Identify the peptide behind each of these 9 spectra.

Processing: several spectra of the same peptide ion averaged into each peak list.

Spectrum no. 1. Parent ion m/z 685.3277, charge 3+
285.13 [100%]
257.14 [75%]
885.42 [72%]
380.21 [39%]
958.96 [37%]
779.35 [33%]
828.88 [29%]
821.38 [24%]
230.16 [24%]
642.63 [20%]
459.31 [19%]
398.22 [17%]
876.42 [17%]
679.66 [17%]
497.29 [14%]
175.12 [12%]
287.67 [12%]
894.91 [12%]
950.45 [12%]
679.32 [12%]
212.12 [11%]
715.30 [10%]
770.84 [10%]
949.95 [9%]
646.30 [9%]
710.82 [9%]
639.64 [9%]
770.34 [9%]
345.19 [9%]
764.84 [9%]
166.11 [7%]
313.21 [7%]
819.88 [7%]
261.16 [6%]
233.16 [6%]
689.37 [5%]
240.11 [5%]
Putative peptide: HFLVHETQEEDDDRRK - confident, 99%
Peak annotations: b2 (285.13), a2 (257.14), y14++ (885.42), b3-H2O (380.21), y15++ (958.96), y12++ (779.35), y13++ (828.88), y3++ (230.16), y3 (459.31), b3 (398.22), p-NH3+++ (679.66), b4 (497.29), y4++ (287.67), y15-NH3++ (950.45), p-H2O+++ (679.32), y12-NH3++ (770.84), y15-H2O++ (949.95), y10++ (646.30), y11++ (710.82), y15+++ (639.64), y12-H2O++ (770.34), y5++ (345.19), int(RR) (313.21), y13-H2O++ (819.88), int(FL) (261.16), int(FL-CO) (233.16), y5 (689.37)

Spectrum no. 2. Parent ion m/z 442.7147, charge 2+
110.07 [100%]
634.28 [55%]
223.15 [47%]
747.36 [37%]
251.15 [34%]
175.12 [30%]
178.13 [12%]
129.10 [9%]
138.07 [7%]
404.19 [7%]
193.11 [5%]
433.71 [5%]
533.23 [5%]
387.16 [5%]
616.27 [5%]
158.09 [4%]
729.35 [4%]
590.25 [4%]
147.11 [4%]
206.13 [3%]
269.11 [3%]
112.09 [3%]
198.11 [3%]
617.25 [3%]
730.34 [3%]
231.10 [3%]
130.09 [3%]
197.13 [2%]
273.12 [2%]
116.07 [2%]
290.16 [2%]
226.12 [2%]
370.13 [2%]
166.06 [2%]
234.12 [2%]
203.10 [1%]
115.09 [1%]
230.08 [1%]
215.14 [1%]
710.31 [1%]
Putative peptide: HLTENDR - confident, 99%
Peak annotations: immonium H (110.07), y5 (634.28), a2 (223.15), y6 (747.36), b2 (251.15), y1 (175.12), y3 (404.19), p-H2O++ (433.71), y4 (533.23), y3-NH3 (387.16), y1-NH3 (158.09), y6-H2O (729.35), immonium R-NH3 (112.09), y5-NH3 (617.25), y6-H2O 13C (730.34), int(TE) (231.10), int(LT-H2O) (197.13), y2-NH3 (273.12), int(TE-CO) (203.10), int(ND) (230.08), int(LT) (215.14), b6 (710.31)

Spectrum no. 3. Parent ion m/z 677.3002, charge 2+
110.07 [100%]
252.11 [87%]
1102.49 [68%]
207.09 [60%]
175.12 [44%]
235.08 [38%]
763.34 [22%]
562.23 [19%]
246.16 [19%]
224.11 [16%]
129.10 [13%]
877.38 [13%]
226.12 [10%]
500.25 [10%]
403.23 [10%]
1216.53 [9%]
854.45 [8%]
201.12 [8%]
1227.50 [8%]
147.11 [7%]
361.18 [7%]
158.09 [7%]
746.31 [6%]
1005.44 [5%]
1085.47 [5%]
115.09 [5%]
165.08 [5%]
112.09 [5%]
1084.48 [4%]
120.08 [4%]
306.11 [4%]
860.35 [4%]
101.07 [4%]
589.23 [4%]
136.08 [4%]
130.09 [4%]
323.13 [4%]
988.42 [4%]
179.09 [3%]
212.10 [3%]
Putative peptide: HNPQNPSW[+31.9898]ADR - confident, 99%
Peak annotations: immonium H (110.07), b2 (252.11), y9 (1102.49), y1 (175.12), b2-NH3 (235.08), y6 (763.34), y4-NH3 (562.23), a2 (224.11), y7 (877.38), int(PQ) (226.12), y10 (1216.53), y3 (361.18), y1-NH3 (158.09), y6-NH3 (746.31), y8 (1005.44), y9-NH3 (1085.47), immonium R-NH3 (112.09), y9-H2O (1084.48), int(SW[+31.9898]) (306.11), y7-NH3 (860.35), immonium Q (101.07), int(PSW[+31.9898]AD) (589.23), y8-NH3 (988.42), int(NP) (212.10)

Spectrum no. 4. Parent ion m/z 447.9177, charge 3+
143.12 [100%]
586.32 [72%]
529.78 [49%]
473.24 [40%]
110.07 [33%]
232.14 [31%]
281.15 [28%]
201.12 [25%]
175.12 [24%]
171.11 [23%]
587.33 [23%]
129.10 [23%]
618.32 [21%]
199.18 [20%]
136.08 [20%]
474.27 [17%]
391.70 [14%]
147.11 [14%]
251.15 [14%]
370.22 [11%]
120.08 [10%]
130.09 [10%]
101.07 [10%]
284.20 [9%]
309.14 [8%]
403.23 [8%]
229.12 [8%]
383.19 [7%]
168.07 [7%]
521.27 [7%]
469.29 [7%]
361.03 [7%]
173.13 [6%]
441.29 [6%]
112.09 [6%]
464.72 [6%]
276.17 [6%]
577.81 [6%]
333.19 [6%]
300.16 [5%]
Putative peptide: GILLYHRQEGR - confident, 99%
Peak annotations: a2 (143.12), y9++ (586.32), y8++ (529.78), y7++ (473.24), immonium H (110.07), y2 (232.14), y1 (175.12), b2 (171.11), immonium Y (136.08), y6++ (391.70), immonium Q (101.07), b3 (284.20), y6-NH3++ (383.19), y8-NH3++ (521.27), immonium R-NH3 (112.09), y7-NH3++ (464.72), y9-NH3++ (577.81)

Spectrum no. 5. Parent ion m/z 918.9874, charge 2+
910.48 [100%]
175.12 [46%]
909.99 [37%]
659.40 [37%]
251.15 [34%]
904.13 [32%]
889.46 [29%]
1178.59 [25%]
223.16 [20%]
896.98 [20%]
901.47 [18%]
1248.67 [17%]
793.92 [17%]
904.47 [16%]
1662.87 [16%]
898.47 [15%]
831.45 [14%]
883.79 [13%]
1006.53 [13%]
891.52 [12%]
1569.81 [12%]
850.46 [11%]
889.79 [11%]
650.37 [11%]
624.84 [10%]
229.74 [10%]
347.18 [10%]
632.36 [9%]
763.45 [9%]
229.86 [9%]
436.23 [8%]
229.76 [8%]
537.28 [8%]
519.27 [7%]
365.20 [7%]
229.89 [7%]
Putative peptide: HLNATIINEGDINTRR - confident, 99%
Peak annotations: p-NH3++ (910.48), y1 (175.12), p-H2O++ (909.99), y5 (659.40), b2 (251.15), b11 (1178.59), a2 (223.16), y14++ (793.92), b15 (1662.87), y7 (831.45), b9 (1006.53), y14-NH3 (1569.81), y15++ (850.46), b6 (650.37), b3-H2O (347.18), b6-H2O (632.36), b7 (763.45), b4 (436.23), b5 (537.28), b5-H2O (519.27), b3 (365.20)

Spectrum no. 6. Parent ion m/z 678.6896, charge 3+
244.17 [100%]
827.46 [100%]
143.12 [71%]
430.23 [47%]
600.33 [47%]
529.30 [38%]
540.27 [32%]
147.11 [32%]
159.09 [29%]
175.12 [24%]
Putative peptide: GLVDIGFDGYAVGGLAVGEPK - fairly confident, 90%
Peak annotations: y2 (244.17), y9 (827.46), a2 (143.12), y4 (430.23), y6 (600.33), y5 (529.30), y1 (147.11)

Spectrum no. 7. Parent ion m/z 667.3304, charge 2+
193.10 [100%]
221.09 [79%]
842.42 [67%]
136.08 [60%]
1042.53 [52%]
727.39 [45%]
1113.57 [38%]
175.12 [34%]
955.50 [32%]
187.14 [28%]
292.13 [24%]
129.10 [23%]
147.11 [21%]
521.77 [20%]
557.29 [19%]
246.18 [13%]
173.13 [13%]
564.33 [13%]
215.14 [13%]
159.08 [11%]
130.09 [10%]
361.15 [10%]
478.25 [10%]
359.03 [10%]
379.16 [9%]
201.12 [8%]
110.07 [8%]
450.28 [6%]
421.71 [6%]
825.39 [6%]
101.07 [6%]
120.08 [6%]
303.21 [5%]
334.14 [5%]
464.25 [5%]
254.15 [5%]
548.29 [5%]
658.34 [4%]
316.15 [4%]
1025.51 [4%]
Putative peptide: GYASLDYNFKR - confident, 99%
Peak annotations: a2 (193.10), b2 (221.09), y6 (842.42), immonium Y (136.08), y8 (1042.53), y5 (727.39), y9 (1113.57), y1 (175.12), y7 (955.50), b3 (292.13), y8++ (521.77), y9++ (557.29), int(SL-CO) (173.13), y4 (564.33), int(AS) (159.08), b4-H2O (361.15), y7++ (478.25), b4 (379.16), int(SL) (201.12), y3 (450.28), y6++ (421.71), y6-NH3 (825.39), immonium F (120.08), y2 (303.21), y9-H2O++ (548.29), int(SLD) (316.15), y8-NH3 (1025.51)

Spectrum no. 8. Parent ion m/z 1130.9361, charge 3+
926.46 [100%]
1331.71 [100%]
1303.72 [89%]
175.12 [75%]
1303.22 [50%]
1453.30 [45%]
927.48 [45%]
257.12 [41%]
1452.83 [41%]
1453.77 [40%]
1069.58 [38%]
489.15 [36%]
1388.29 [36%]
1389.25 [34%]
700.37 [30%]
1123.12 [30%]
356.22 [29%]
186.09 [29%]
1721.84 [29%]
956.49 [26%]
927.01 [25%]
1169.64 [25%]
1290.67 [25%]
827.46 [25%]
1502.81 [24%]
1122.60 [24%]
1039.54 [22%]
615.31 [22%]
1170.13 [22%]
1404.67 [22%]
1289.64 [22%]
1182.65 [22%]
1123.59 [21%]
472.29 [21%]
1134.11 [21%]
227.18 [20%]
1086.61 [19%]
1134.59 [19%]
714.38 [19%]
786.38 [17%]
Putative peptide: GQAMVEIGPGLAALTEPVGERLDQLTVIELDR - fairly confident, 90%
Peak annotations: y25++ (1331.71), y24++ 13C (1303.72), y1 (175.12), y24++ (1303.22), b3 (257.12), y12-NH3 (1453.77), y9-NH3 (1069.58), y26++ (1388.29), int(IEL) (356.22), b2 (186.09), y16++ (927.01), y21++ (1169.64), b14-H2O (1290.67), y7-H2O (827.46), y21++ 13C (1170.13), y20++ (1134.11), y9 (1086.61), b8 (786.38)

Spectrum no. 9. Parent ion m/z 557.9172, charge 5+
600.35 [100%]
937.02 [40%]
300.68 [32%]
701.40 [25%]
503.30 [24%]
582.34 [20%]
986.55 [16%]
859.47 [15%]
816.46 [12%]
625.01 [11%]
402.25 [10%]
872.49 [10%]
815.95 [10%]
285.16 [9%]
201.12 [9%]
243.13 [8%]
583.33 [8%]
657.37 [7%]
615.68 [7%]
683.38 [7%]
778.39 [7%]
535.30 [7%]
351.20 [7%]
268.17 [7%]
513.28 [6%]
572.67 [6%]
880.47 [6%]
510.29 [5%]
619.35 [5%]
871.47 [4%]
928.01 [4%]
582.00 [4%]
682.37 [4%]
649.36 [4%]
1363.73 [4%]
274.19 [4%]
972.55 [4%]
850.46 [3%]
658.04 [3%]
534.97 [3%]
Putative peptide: GVQLHNEKDLTKPAVLEVITPTQVR - confident, 99%
Peak annotations: y5 (600.35), b17++ (937.02), y5++ (300.68), y6 (701.40), y4 (503.30), y5-H2O (582.34), b18++ (986.55), b15++ 13C (816.46), b17+++ (625.01), y3 (402.25), b16++ (872.49), b15++ (815.95), b3 (285.16), int(LE) (243.13), y5-H2O 13C (583.33), y6-H2O (683.38), b7 (778.39), b5 (535.30), y6++ (351.20), int(PAV) (268.17), int(PAVLE) (510.29), b17-H2O++ (928.01), b16+++ (582.00), b12++ (682.37), b12 (1363.73), y2 (274.19), b18+++ (658.04)

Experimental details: Species of origin: Escherichia coli. Precursors were fragmented using HCD.